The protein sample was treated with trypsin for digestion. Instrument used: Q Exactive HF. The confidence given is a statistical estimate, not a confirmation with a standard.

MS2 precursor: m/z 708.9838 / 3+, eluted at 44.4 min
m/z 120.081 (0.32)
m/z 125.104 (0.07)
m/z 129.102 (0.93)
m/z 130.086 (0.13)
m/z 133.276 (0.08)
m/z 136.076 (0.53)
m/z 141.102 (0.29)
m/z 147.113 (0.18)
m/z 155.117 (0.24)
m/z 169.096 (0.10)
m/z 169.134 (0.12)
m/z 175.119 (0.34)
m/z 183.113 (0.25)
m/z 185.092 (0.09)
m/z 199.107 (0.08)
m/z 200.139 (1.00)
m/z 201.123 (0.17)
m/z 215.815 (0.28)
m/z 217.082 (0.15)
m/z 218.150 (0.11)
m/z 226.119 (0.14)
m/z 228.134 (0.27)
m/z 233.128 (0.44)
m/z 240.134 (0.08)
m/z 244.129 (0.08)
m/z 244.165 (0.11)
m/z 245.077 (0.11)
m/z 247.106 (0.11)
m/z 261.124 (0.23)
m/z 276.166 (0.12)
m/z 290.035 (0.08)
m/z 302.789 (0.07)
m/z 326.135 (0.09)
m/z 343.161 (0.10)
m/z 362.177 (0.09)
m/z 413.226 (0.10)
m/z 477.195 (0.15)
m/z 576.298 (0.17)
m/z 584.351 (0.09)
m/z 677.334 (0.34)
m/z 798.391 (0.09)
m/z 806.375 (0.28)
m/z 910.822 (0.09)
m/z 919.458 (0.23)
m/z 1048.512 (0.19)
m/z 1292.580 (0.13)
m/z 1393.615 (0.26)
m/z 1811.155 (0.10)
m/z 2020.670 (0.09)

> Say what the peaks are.
136.08	immonium Y
175.12	y1
200.14	a2
217.08	internal-TD
228.13	b2
233.13	internal-PY-CO
245.08	internal-DE
261.12	internal-PY
276.17	y2
326.14	b3-NH3
343.16	b3
413.23	y3
477.20	internal-PYTD
576.30	y4
677.33	y5
806.38	y6
919.46	y7
1048.51	y8
1292.58	y10
1393.62	y11

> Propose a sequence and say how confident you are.
NIDEPYTDEEIETYHTR
Conf.: 99%

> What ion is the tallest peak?
The ion a2 gives the peak at m/z 200.139; it corresponds to the first 2 residues (NI), charge 1+, minus CO.

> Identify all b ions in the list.
b2 and b3.

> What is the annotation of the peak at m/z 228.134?
The ion b2 accounts for m/z 228.134: the first 2 residues (NI), charge 1+.